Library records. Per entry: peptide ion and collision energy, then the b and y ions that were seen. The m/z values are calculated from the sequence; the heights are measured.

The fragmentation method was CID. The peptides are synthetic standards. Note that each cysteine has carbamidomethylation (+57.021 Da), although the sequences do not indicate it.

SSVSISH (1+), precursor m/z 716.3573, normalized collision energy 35
243.109 100 y(2) / 274.140 3 b(3) / 356.193 21 y(3) / 361.172 9 b(4) / 443.225 49 y(4) / 474.256 15 b(5)
542.293 32 y(5) / 561.288 33 b(6) / 629.325 5 y(6)

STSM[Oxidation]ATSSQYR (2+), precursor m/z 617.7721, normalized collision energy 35
189.087 2 b(2) / 338.182 27 y(2) / 406.698 3 y(7)(2+) / 423.154 8 b(4) / 466.241 19 y(3) / 480.216 8 y(8)(2+)
494.192 17 b(5) / 523.732 100 y(9)(2+) / 553.273 36 y(4) / 574.256 8 y(10)(2+) / 595.239 16 b(6) / 640.305 63 y(5)
682.271 5 b(7) / 741.353 79 y(6) / 769.303 3 b(8) / 812.390 54 y(7) / 897.362 8 b(9) / 959.425 14 y(8)
1046.457 11 y(9) / 1060.425 8 b(10)

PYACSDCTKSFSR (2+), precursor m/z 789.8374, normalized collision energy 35
261.123 13 b(2) / 262.151 6 y(2) / 332.160 17 b(3) / 363.201 3 y(6)(2+) / 409.219 9 y(3) / 443.216 2 y(7)(2+)
492.191 10 b(4) / 496.251 50 y(4) / 500.729 2 y(8)(2+) / 542.215 3 b(9)(2+) / 544.245 6 y(9)(2+) / 579.223 7 b(5)
585.731 3 b(10)(2+) / 624.346 34 y(5) / 659.779 100 y(11)(2+) / 694.250 35 b(6) / 702.782 4 b(12)(2+) / 725.394 31 y(6)
741.311 52 y(12)(2+) / 854.281 2 b(7) / 885.425 57 y(7) / 955.328 6 b(8) / 1000.452 26 y(8) / 1083.423 22 b(9)
1087.484 60 y(9) / 1170.455 5 b(10) / 1247.514 42 y(10) / 1317.524 6 b(11) / 1318.551 41 y(11) / 1404.556 10 b(12)
1481.615 3 y(12)